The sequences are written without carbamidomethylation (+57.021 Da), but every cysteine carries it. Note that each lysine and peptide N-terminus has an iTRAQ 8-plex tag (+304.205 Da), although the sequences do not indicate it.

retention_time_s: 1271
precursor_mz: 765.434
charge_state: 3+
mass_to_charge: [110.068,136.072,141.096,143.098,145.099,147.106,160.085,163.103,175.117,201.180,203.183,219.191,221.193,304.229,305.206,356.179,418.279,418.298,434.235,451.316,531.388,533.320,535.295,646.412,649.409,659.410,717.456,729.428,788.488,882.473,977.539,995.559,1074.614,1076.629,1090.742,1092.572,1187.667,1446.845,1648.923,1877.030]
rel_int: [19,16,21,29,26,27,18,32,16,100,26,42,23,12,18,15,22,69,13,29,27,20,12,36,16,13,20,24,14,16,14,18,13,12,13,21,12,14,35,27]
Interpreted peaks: 451.316 y1, 649.409 y3, 659.410 y9++, 1446.845 y10, 1648.923 y12, 882.473 y13++, 1877.030 y14, 418.298 b1, 531.388 b2, 646.412 b3, 788.488 y4-NH3
Putative peptide: IIN[Deamidated]SDEVQSVVRPTK [0.98]
Modified residues: deamidation on N3
Molecular formula: C86[13C]14H172N26[15N]2O32
Calculated monoisotopic mass: 2293.3103 Da
Share of listed intensity explained: 31%
Bonds covered: 7 of 14
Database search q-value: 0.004
Neutral mass: 2293.280 Da
Stretches of unproven order: S4-D5, V7-R12, P13-T14

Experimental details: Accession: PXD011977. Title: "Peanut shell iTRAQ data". The sample comes from Arachis hypogaea. The sample: run type: fraction series; material: shell; extract: high-pH reversed-phase peptide fraction; itraq channels: mixed treatment conditions. Protease: trypsin. For these measurements the instrument was TripleTOF 5600.